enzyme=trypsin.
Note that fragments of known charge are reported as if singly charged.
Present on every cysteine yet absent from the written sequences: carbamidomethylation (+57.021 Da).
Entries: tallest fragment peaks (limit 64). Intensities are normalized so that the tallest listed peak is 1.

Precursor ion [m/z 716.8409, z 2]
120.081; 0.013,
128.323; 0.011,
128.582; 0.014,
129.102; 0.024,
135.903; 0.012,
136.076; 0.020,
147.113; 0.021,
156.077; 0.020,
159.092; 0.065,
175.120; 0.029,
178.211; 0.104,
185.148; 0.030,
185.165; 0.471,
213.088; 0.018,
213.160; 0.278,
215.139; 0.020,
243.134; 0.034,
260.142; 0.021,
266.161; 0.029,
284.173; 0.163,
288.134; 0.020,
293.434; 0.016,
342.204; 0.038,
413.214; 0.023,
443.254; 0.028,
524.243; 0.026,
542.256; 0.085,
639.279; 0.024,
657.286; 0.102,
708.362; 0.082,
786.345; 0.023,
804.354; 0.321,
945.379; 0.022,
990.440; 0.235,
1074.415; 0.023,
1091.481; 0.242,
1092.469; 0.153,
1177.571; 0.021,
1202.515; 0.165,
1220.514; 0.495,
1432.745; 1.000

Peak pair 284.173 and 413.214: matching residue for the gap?
The gap amounts to 129.041; the matching residue is glutamate (E) at residue mass 129.043.

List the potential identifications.
VIETWFDEEHK (99%)

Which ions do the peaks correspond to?
147.113 [y1], 284.173 [y2], 413.214 [y3], 542.256 [y4], 657.286 [y5], 804.354 [y6], 990.440 [y7], 1091.481 [y8], 1220.514 [y9], 213.160 [b2], 342.204 [b3], 443.254 [b4], 129.102 [y1-H2O], 266.161 [y2-H2O], 524.243 [y4-H2O], 639.279 [y5-H2O], 786.345 [y6-H2O], 1202.515 [y9-H2O], 185.165 [a2], 215.139 [int(IE-CO)], 243.134 [int(IE)], 260.142 [int(TW-CO)], 288.134 [int(TW)], 120.081 [imm. F], 159.092 [imm. W]

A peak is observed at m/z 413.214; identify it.
m/z 413.214 represents y3, namely the last 3 residues (EHK), charge 1+.

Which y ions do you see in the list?
y1, y2, y3, y4, y5, y6, y7, y8 and y9.

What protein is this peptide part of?
Polypeptide N-acetylgalactosaminyltransferase (LOC118264973, A0A9R0CYB3, Spodoptera frugiperda), residues 398 to 408; the same sequence is also encoded elsewhere (other genes: 2).